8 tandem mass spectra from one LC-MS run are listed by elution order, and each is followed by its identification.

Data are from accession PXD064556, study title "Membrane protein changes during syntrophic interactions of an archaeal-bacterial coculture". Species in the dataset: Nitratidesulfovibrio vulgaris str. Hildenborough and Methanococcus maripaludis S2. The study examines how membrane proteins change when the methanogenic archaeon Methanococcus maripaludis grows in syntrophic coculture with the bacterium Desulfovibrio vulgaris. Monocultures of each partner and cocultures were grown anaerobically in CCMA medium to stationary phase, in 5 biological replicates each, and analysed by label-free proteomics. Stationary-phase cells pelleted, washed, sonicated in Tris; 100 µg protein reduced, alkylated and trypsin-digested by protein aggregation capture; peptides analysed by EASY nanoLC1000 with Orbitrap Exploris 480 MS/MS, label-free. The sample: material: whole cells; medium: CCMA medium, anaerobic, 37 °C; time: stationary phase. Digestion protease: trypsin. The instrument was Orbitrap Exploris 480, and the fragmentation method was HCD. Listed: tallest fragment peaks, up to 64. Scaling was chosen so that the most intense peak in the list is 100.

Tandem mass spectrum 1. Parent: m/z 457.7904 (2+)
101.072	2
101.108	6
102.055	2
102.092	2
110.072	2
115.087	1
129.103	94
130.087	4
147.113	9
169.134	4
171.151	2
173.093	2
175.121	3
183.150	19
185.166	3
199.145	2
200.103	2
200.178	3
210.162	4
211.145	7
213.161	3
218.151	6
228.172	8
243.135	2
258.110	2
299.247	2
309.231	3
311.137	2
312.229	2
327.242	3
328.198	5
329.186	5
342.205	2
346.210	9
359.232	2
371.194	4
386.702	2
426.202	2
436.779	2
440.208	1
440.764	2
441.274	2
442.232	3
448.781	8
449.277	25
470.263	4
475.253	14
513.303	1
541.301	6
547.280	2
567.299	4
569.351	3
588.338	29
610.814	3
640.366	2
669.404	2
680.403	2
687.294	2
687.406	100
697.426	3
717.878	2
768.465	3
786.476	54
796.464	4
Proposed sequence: KVVLEQAK, secure, 99%
Calculated mass: 913.5597 Da
Mass error: +7.2 ppm
Backbone bonds with an ion: 7 of 7
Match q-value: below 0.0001
Fragment annotation: y_6 687.406, y_1-H2O 129.103, y_7 786.476, y_5 588.338, parent-NH3 2+ 449.277, y_4 475.253, y_3 346.210, y_1 147.113, parent-H2O 2+ 448.781, b_2 228.172, b_2-NH3 211.145, y_2 218.151, a_1 101.108, y_3-NH3 329.186, y_3-H2O 328.198, internal LEQ 371.194, y_1-NH3 130.087, internal VLEQ 470.263, b_2-H2O 210.162, b_3 327.242, a_2 200.178, internal VL 213.161, b_7 768.465, internal LEQA 442.232, b_3-H2O 309.231, b_6 697.426, internal VL-CO 185.166, internal VLE 342.205, internal EQ 258.110, internal VVLE 441.274, imm(Q) 101.072, b_6-NH3 680.403, a_3 299.247, internal VV 199.145, imm(E) 102.055, internal VV-CO 171.151, internal LE 243.135, internal VVL 312.229, internal QA 200.103

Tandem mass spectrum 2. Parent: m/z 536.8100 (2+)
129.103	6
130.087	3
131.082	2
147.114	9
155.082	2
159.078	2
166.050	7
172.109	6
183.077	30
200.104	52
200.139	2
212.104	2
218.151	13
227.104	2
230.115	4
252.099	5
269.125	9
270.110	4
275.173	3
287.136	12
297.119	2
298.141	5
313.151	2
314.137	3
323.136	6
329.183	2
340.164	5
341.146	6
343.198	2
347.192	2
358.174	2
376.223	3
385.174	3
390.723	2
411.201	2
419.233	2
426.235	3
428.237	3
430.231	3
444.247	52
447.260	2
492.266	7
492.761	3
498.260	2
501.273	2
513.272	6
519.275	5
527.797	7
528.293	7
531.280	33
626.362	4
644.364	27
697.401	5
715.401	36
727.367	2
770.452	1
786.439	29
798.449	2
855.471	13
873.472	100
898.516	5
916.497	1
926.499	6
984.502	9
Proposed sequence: RDQILATGAK, secure, 99%
Calculated mass: 1071.6037 Da
Mass error: +1.7 ppm
Backbone bonds with an ion: 7 of 9
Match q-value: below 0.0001
Fragment annotation: y_2 218.151, b_8 855.471, y_1 147.114, parent-NH3 2+ 528.293, parent-H2O 2+ 527.797, b_9 926.499, y_1-H2O 129.103, b_4 513.272, y_9-H2O 898.516, b_6 697.401, b_5 626.362, y_1-NH3 130.087, y_5-NH3 430.231, y_3 275.173, y_4 376.223, b_8 2+ 428.237, y_5 447.260, b_8-H2O 2+ 419.233, b_7 798.449, b_7-H2O 2+ 390.723, y_2-H2O 200.139, y_9 916.497, a_7 770.452
Likely interfering peptide: AQSAALSPEAK [z=2] - b_2 200.104, b_3 287.136, y_3 347.192, b_4 358.174, y_4 444.247, y_5 531.280, y_6 644.364, y_7 715.401, y_8 786.439, y_9 873.472

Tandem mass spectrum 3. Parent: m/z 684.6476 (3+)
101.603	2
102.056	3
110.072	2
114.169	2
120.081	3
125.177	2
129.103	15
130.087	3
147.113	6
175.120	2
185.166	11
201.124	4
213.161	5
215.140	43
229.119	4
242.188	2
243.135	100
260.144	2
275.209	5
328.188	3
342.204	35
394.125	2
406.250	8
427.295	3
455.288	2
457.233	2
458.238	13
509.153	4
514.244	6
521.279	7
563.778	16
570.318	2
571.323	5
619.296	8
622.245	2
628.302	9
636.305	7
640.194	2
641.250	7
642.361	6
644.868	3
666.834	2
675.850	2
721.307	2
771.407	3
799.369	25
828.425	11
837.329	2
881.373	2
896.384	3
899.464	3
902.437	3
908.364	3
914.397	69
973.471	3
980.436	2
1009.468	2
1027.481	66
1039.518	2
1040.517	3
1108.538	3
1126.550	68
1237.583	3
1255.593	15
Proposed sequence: FADTGESEAASSAGEALPGER, probable, 90%
Calculated mass: 2050.9080 Da
Mass error: +6.3 ppm
Backbone bonds with an ion: 9 of 20
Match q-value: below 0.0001
Fragment annotation: y_12-H2O 1126.550, y_12-H2O 2+ 563.778, y_4 458.238, y_8 828.425, y_6 642.361, y_5 571.323, y_9 899.464, b_9 908.364, imm(F) 120.081, y_7 771.407, imm(E) 102.056, y_1 175.120, b_8 837.329
Likely interfering peptide: IEVIDYDDMKK [z=2] - y_1 147.113, b_2 243.135, y_2 275.209, b_3 342.204, y_3 406.250, b_4 455.288, y_4 521.279, b_5 570.318, y_5 636.305, y_6 799.369, y_7 914.397, y_8 1027.481, y_10 1255.593

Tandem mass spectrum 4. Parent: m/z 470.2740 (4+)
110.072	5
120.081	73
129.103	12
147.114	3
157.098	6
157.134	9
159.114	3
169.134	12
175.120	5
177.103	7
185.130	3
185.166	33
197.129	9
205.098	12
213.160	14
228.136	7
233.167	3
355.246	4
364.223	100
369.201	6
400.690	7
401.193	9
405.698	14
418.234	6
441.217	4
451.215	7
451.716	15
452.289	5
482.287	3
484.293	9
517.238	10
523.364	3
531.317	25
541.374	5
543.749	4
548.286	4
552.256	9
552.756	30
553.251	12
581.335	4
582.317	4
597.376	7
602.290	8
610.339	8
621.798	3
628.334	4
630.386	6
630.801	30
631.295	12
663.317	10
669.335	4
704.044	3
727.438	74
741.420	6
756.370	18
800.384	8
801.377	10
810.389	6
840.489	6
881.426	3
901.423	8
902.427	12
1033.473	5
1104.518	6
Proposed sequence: KVIVTPVFLAPGNHTER, probable, 90%
Calculated mass: 1877.0523 Da
Mass error: +7.7 ppm
Backbone bonds with an ion: 4 of 16
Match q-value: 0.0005
Fragment annotation: imm(F) 120.081, y_7 2+ 405.698, y_7 810.389, y_1 175.120, b_5 541.374, imm(H) 110.072, y_8 2+ 441.217, b_5-H2O 523.364, y_8 881.426
Likely interfering peptide: VLPVLAAEK [z=2] - y_1 147.114, b_2 213.160, y_4 418.234, y_5 531.317, y_6 630.386, y_7 727.438

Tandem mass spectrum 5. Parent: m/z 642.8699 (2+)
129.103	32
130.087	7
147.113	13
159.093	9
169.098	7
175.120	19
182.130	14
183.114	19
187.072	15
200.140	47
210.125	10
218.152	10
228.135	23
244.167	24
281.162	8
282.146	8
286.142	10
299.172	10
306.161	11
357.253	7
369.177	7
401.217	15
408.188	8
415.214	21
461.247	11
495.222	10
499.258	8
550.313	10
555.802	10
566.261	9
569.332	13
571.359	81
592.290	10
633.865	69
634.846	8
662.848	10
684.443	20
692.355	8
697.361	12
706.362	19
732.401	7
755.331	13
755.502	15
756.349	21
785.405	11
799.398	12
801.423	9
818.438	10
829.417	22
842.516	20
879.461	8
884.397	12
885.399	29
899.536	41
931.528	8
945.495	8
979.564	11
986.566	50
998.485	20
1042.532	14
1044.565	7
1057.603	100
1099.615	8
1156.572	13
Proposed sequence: QVASGSAIPSLVR, secure, 99%
Calculated mass: 1283.7197 Da
Mass error: +4.3 ppm
Backbone bonds with an ion: 7 of 12
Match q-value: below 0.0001
Fragment annotation: y_11 1057.603, y_5 571.359, parent-H2O 2+ 633.865, y_10 986.566, a_2 200.140, y_9 899.536, b_2 228.135, y_8 842.516, y_6 684.443, y_1 175.120, b_8-NH3 697.361, b_2-H2O 210.125, b_3 299.172, b_3-H2O 281.162, b_3-NH3 282.146, b_4-NH3 369.177
Likely interfering peptide: RFMKEHPALVDSWLAK [z=3] - y_1 147.113, y_2 218.152, b_5 692.355, y_7 818.438, b_6 829.417, y_8 931.528, y_10 1099.615

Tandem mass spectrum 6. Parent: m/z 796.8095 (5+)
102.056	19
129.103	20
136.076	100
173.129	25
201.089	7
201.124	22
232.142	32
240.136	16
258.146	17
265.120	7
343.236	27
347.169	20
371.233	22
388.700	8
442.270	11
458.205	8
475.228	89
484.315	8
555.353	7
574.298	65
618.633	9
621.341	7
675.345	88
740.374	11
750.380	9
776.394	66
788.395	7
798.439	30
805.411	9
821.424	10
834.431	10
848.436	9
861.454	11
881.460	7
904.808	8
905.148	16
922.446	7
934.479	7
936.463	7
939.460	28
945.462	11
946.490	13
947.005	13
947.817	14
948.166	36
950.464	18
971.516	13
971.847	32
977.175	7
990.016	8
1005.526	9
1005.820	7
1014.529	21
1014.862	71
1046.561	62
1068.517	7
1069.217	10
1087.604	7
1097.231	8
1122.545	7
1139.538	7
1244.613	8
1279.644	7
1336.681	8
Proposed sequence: LSGILAFSEKPLVSSDFKGDPHSSIVEAEYTTVQDGR, probable, 90%
Calculated mass: 3978.9851 Da
Mass error: +6.5 ppm
Backbone bonds with an ion: 15 of 36
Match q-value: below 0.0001
Fragment annotation: imm(Y) 136.076, y_4 475.228, y_6 675.345, b_29 3+ 13C 1014.862, y_7 776.394, y_5 574.298, b_20 2+ 1046.561, b_28 3+ 13C 971.847, y_2 232.142, y_8 939.460, a_4 343.236, a_2 173.129, b_4 371.233, b_2 201.124, b_29 3+ 1014.529, y_3 347.169, imm(E) 102.056, b_3 258.146, b_3-H2O 240.136, b_28 3+ 971.516, y_7 2+ 388.700, b_5 484.315, y_4-NH3 458.205, b_6 555.353, internal PHSSIV 621.341, y_10 1139.538, internal EA 201.089, internal YT 265.120

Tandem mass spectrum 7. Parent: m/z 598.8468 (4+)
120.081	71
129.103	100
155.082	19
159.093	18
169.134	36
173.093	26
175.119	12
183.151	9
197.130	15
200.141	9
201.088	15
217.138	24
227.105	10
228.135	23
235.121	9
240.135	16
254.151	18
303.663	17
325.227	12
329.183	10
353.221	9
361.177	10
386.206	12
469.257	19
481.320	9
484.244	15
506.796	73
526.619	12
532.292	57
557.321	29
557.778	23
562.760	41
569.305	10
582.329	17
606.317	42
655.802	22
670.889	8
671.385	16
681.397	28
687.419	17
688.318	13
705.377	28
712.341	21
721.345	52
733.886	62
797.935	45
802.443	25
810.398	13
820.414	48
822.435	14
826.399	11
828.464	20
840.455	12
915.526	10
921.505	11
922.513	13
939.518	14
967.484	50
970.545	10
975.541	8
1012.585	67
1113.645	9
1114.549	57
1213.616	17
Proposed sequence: LMPHFLTVLNLTPLDGDLVRK, probable, 90%
Calculated mass: 2391.3348 Da
Mass error: +9.7 ppm
Backbone bonds with an ion: 8 of 20
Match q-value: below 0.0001
Fragment annotation: y_1-H2O 129.103, y_9 2+ 506.796, imm(F) 120.081, y_9 1012.585, y_10 2+ 557.321, y_7 802.443, a_2 217.138, y_6 687.419, b_8 939.518, b_7-H2O 822.435, b_8-H2O 13C 922.513, b_7 840.455, b_8-H2O 921.505, y_8 915.526, y_10 1113.645, y_12 2+ 670.889
Likely interfering peptide: AEKGPVVFFVDHFFR [z=3] - y_1 175.119, b_2 201.088, b_3 329.183, b_4 386.206, y_3 469.257, b_6 582.329, y_4 606.317, b_7 681.397, y_5 721.345, y_6 820.414, b_8 828.464, y_7 967.484, b_9 975.541, y_8 1114.549, y_9 1213.616

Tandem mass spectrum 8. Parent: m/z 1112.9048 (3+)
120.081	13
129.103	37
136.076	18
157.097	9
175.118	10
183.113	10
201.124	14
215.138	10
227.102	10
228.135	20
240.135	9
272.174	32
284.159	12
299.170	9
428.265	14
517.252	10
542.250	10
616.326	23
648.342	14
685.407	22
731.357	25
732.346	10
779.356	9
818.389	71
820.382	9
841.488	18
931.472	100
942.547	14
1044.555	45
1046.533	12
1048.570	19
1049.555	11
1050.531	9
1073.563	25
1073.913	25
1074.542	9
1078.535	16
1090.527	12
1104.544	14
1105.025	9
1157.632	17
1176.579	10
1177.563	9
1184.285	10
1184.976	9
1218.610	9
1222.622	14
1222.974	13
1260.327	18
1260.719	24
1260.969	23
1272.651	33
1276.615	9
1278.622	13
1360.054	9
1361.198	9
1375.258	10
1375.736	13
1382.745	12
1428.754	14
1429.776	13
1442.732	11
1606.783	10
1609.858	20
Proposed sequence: VTTAEDGLDGLEKLYSSEGVDLIISDVNMPR, probable, 90%
Calculated mass: 3335.6443 Da
Mass error: +14.5 ppm
Backbone bonds with an ion: 13 of 30
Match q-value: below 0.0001
Fragment annotation: y_8 931.472, y_7 818.389, y_9 1044.555, internal GV-CO 129.103, y_11 1272.651, y_2 272.174, y_6 731.357, y_5 616.326, imm(Y) 136.076, y_10 1157.632, b_2 201.124, y_13 1428.754, b_3-H2O 284.159, b_21 2+ 1090.527, b_14 1442.732, y_4 517.252, y_1 175.118, b_2-H2O 183.113, b_26 2+ 1361.198, internal GV 157.097